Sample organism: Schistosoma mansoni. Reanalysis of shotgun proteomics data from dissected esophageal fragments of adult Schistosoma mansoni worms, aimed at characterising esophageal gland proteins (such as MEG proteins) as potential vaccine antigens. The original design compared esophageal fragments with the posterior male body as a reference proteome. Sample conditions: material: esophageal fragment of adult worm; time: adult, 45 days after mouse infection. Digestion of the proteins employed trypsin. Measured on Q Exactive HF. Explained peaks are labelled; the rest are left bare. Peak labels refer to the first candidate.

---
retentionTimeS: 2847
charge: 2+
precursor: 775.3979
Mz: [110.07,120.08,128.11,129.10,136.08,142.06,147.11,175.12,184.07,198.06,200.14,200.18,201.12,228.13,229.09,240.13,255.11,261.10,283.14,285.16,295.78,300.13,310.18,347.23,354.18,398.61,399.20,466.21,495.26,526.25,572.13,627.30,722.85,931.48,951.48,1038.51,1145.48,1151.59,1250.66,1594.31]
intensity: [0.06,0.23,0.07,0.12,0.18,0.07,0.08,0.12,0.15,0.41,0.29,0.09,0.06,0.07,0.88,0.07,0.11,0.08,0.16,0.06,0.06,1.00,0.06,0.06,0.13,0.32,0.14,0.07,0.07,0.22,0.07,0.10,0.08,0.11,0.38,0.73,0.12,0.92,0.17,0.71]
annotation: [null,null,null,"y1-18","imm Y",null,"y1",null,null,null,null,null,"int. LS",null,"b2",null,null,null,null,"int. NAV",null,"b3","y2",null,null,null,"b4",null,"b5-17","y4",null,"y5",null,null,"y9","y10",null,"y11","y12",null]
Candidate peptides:
1) (cam)-GNAVLSGGPLTSEYK (leaning)